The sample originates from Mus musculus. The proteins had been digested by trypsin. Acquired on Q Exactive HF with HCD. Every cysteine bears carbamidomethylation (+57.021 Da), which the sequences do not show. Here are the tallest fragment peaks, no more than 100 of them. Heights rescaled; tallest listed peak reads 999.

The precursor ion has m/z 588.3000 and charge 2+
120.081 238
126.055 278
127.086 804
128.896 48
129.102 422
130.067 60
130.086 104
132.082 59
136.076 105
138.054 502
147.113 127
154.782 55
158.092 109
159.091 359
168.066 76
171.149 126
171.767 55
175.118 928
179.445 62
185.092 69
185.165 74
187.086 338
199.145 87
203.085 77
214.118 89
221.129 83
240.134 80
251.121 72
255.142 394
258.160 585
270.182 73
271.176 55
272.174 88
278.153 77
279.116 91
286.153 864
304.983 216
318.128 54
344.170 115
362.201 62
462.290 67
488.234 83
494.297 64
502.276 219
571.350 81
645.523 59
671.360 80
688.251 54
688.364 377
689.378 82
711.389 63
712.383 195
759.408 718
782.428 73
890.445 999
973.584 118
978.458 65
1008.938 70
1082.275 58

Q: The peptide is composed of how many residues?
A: Peptide length = 11 residues.

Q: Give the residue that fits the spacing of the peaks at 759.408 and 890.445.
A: A difference of 131.037 is observed; it matches methionine (M), residue mass 131.040.

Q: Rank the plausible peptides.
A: VWMAVSGAQAR (confidence 0.99)

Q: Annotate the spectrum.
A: y1+ at 175.118, y5+ at 502.276, y7+ at 688.364, y8+ at 759.408, y9+ at 890.445, b2+ at 286.153, b4+ at 488.234, y1-NH3+ at 158.092, a2+ at 258.160, internal MA at 203.085, internal WM at 318.128, imm. W at 159.091

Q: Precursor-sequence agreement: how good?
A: Theoretical m/z = 588.3031, thus error = -5.3 ppm.

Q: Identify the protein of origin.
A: Growth hormone-regulated TBC protein 1 (Grtp1, Q9D3N8), residues 83 to 93.